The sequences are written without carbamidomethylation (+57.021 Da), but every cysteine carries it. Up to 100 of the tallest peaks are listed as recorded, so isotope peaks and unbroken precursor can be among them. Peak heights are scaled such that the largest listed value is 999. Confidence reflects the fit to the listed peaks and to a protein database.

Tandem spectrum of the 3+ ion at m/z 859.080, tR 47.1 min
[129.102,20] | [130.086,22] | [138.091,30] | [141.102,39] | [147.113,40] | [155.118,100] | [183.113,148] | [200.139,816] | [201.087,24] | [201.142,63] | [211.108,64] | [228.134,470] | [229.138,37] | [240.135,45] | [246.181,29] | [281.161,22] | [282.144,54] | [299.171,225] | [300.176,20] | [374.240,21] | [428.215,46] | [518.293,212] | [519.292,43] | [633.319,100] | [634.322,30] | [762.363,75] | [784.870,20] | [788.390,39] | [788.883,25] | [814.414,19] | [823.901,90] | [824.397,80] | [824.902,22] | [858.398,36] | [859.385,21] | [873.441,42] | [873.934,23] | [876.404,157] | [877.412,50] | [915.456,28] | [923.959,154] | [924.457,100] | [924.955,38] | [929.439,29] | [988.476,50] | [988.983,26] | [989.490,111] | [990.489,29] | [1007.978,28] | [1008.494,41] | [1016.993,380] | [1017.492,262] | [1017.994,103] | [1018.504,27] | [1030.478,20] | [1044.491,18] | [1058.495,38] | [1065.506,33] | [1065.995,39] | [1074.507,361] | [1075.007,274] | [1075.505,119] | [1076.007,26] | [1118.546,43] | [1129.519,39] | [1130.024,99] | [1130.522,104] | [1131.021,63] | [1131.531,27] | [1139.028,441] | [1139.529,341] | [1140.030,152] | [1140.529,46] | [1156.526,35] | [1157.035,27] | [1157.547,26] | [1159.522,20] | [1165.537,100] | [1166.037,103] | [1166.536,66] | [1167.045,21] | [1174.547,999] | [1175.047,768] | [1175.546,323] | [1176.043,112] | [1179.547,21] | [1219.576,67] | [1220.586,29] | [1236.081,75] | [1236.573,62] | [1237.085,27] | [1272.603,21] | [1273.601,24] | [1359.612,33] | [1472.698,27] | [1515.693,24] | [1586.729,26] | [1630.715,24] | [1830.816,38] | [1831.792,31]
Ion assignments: y1 at 147.11, y2 at 246.18, y3 at 374.24, y5 at 518.29, y6 at 633.32, y7 at 762.36, y8 at 876.40, y9 at 989.49, y10 at 1118.55, y11 at 1219.58, y14^2+ at 788.39, y15^2+ at 823.90, y16^2+ at 873.44, y17^2+ at 923.96, y18^2+ at 988.48, y19^2+ at 1016.99, y20^2+ at 1074.51, y21^2+ at 1139.03, y22^2+ at 1174.55, b2 at 228.13, b3 at 299.17, b4 at 428.22, b15 at 1586.73, b22^2+ at 1165.54, y1-H2O at 129.10, y1-NH3 at 130.09, y12-H2O at 1272.60, y12-NH3 at 1273.60, y17-NH3^2+ at 915.46, y19-H2O^2+ at 1007.98, y20-H2O^2+ at 1065.51, y21-H2O^2+ at 1130.02, b2-NH3 at 211.11, b3-H2O at 281.16, b3-NH3 at 282.14, b15-H2O^2+ at 784.87, b22-H2O^2+ at 1156.53, a2 at 200.14, internal AE at 201.09, a2 M+1 at 201.14, b2 M+1 at 229.14, b3 M+1 at 300.18, y5 M+1 at 519.29, y6 M+1 at 634.32, y15^2+ M+1 at 824.40, y15^2+ M+2 at 824.90, y8 M+1 at 877.41, y17^2+ M+1 at 924.46, y17^2+ M+2 at 924.96, y18^2+ M+1 at 988.98, y9 M+1 at 990.49, y19^2+ M+1 at 1017.49, y19^2+ M+2 at 1017.99, y19^2+ M+3 at 1018.50, y20^2+ M+1 at 1075.01, y20^2+ M+2 at 1075.51, y20^2+ M+3 at 1076.01, y21-H2O^2+ M+1 at 1130.52, y21-H2O^2+ M+2 at 1131.02, y21-H2O^2+ M+3 at 1131.53, y21^2+ M+1 at 1139.53, y21^2+ M+2 at 1140.03, y21^2+ M+3 at 1140.53, b22-H2O^2+ M+1 at 1157.04, b22^2+ M+1 at 1166.04, b22^2+ M+2 at 1166.54, b22^2+ M+3 at 1167.05, y22^2+ M+1 at 1175.05, y22^2+ M+2 at 1175.55, y22^2+ M+3 at 1176.04, y11 M+1 at 1220.59
Assignment: NLAEDGETVAREATELNEDGSQVK [99%]
PTMs: none; Bonds covered: 19 of 23; Protein match: RCC1 domain-containing protein 1 (RCCD1, A6NED2); Position in protein: 248-271; Protein's organism: Homo sapiens; Precursor neutral mass: 2574.218 Da; Order not fixed by the main ion series: N1-L2, R11-A13, G20-S21

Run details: Species: Homo sapiens. Protein digestion was performed with trypsin. The fragments were produced by HCD.